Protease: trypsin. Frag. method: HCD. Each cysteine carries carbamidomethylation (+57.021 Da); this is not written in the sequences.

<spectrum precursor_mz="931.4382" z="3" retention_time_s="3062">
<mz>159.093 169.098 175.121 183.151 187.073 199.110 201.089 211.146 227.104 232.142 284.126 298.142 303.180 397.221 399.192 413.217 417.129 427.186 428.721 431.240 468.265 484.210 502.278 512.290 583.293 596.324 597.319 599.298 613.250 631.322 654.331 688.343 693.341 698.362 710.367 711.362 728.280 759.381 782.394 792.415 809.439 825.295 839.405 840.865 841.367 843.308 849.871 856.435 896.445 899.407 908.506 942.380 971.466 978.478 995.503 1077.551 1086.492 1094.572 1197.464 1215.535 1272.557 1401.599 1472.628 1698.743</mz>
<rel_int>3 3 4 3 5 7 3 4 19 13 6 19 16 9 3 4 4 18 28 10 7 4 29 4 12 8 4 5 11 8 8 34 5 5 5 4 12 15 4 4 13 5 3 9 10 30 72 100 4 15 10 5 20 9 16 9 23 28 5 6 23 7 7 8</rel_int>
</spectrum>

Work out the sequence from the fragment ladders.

Neutral mass 2791.293 Da (precursor m/z 931.4382, 3+).

y ions: C-terminus first, starting mass water plus a proton (19.018):
y1 175.121: +156.103 = R
y2 232.142: +57.021 = G
y3 303.180: +71.038 = A
y4 431.240: +128.060 = Q
y5 502.278: +71.038 = A
y6 631.322: +129.044 = E
y7 688.343: +57.021 = G
y8 759.381: +71.038 = A
y9 856.435: +97.054 = P
y10 971.466: +115.031 = D
y11 1086.492: +115.026 = D
y12 1215.535: +129.043 = E
y13 1272.557: +57.022 = G
y14 1401.599: +129.042 = E
y15 1472.628: +71.029 = A
y17 1698.743: +226.115 = a gap that could be E + P
End of the y ladder to MH+: 1093.56 = a gap of unknown composition

Stepping through the b ions from the N-terminus, beginning from a proton (1.007):
b ion 187.073: +186.066 = a gap that could be W, or A + D, or E + G
b ion 284.126: +97.053 = P
b ion 583.293: +299.167 = a gap that could be L/I + W
b ion 654.331: +71.038 = A
b ion 782.394: +128.063 = Q
b ion 995.503: +213.109 = a gap that could be G + R, or N + V
b ion 1094.572: +99.069 = V

These steps get as far as {186.066}P{299.167}AQ{213.109}V{226.115}AEGEDDPAGEAQAGR, leaving the gaps open.

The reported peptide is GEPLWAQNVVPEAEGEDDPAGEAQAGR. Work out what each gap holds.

186.066 Da is GE, whose residues add up to 186.064.
299.167 Da is LW, whose residues add up to 299.163.
213.109 Da is NV, whose residues add up to 213.111.
226.115 Da is PE, whose residues add up to 226.095.
The whole peptide comes to 2791.269 Da, against 2791.293 measured.

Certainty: very strong
Matched peaks: [(175.121, "y(1)"), (232.142, "y(2)"), (303.180, "y(3)"), (431.240, "y(4)"), (502.278, "y(5)"), (631.322, "y(6)"), (688.343, "y(7)"), (759.381, "y(8)"), (856.435, "y(9)"), (428.721, "y(9)++"), (971.466, "y(10)"), (1086.492, "y(11)"), (1215.535, "y(12)"), (1272.557, "y(13)"), (1401.599, "y(14)"), (1472.628, "y(15)"), (1698.743, "y(17)"), (849.871, "y(17)++"), (899.407, "y(18)++"), (187.073, "b(2)"), (284.126, "b(3)"), (583.293, "b(5)"), (654.331, "b(6)"), (782.394, "b(7)"), (995.503, "b(9)"), (1094.572, "b(10)"), (839.405, "y(9)-NH3"), (840.865, "y(17)-H2O++"), (978.478, "b(9)-NH3"), (1077.551, "b(10)-NH3"), (169.098, "internal PA"), (183.151, "internal PL-CO"), (199.110, "internal EP-CO"), (201.089, "internal EA"), (211.146, "internal PL"), (227.104, "internal EP"), (298.142, "internal PEA"), (413.217, "internal AQNV"), (417.129, "internal GEDD"), (427.186, "internal PEAE"), (468.265, "internal PLWA"), (484.210, "internal PEAEG"), (596.324, "internal PLWAQ"), (613.250, "internal PEAEGE"), (710.367, "internal PLWAQN"), (159.093, "Imm-W"), (841.367, "y(17)-H2O++ isotope")]